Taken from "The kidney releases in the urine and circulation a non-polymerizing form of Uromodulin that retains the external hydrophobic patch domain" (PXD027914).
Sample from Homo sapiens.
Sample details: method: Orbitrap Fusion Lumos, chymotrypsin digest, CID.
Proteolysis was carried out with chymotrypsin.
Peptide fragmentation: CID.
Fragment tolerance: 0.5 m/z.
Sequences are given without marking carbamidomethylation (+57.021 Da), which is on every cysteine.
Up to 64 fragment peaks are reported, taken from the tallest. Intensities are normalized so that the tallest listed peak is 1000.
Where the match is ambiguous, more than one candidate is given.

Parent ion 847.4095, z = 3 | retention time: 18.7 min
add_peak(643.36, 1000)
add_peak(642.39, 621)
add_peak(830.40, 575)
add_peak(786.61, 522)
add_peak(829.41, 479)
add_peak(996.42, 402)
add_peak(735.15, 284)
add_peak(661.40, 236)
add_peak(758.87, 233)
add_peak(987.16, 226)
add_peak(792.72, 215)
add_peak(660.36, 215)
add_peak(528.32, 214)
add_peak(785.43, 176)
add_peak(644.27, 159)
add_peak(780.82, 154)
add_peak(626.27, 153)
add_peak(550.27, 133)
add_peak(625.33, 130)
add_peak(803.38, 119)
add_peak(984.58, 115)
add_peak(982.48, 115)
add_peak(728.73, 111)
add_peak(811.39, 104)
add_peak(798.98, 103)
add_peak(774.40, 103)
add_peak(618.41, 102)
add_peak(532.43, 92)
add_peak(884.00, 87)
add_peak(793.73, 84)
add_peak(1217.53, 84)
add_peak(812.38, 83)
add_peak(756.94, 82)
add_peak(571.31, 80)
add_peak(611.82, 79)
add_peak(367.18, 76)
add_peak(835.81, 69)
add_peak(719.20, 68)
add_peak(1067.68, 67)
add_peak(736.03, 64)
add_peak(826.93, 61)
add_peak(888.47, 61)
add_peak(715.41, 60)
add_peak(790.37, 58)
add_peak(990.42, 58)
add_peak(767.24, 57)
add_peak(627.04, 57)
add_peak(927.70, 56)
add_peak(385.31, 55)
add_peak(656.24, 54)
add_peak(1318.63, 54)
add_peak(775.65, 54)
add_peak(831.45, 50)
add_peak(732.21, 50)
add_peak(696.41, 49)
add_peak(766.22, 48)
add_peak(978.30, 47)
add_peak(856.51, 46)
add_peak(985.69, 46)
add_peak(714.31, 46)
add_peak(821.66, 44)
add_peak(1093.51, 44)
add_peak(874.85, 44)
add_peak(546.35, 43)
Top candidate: TRQNGEAVKTHTNISESHPN[Deamidated]ATF
Probability: 90%
Close rivals: nothing close
PTMs: deamidation on N20 | Elemental formula: C106H166N34O39 | Mass error: +0.6 ppm | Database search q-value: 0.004 | Organism: Homo sapiens | Residues the ladder does not order: T1-V8, N13-I14, S15-E16, S17-H18, P19-N20
Fragment matches: 550.27 y5 | 774.40 y7 | 990.42 y9 | 1217.53 y11 | 1318.63 y12 | 728.73 y13++ | 856.51 b8 | 984.58 b9 | 611.82 b11++ | 996.42 b18++ | 735.15 b20+++ | 758.87 b21+++ | 792.72 b22+++ | 1067.68 b10-H2O | 987.16 b18-H2O++ | 985.69 b9 M+1